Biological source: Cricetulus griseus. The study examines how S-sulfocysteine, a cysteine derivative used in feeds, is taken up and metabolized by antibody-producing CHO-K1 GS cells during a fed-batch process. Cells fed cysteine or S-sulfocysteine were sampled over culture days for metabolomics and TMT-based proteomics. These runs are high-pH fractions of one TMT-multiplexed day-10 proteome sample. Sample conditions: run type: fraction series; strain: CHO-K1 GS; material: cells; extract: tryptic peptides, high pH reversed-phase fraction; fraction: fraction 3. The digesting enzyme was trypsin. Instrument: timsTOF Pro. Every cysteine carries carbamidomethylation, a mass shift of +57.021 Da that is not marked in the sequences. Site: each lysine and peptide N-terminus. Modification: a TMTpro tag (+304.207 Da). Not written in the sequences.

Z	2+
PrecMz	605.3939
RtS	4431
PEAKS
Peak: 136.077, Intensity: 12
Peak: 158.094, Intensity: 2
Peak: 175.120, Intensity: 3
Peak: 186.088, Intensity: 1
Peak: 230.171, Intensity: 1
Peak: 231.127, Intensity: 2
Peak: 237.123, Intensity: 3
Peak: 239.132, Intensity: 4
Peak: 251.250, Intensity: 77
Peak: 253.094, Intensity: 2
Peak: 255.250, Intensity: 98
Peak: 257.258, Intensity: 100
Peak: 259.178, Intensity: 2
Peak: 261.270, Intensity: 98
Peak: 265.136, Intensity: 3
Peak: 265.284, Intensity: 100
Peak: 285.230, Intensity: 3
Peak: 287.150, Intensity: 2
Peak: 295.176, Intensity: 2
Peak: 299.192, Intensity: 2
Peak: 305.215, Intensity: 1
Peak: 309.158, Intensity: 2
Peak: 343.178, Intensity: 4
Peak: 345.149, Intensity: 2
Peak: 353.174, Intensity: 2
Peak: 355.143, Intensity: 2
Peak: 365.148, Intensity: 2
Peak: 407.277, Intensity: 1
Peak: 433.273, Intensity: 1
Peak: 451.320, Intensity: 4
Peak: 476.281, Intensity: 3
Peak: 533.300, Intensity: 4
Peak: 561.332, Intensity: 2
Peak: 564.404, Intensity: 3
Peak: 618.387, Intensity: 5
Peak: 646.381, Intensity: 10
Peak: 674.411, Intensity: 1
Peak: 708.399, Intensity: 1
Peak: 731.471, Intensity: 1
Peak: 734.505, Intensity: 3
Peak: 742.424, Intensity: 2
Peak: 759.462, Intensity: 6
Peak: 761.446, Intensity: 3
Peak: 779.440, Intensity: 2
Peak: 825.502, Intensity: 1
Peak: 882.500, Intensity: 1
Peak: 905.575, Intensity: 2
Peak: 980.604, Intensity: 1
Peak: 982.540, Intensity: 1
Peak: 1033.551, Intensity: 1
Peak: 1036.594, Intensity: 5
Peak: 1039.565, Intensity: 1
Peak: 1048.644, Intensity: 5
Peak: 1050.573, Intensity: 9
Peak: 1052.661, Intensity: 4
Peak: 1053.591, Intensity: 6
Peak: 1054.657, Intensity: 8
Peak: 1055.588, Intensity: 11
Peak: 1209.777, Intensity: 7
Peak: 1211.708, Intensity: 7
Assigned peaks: -
Candidate peptides: no reliable match
Neutral mass: 1208.773 Da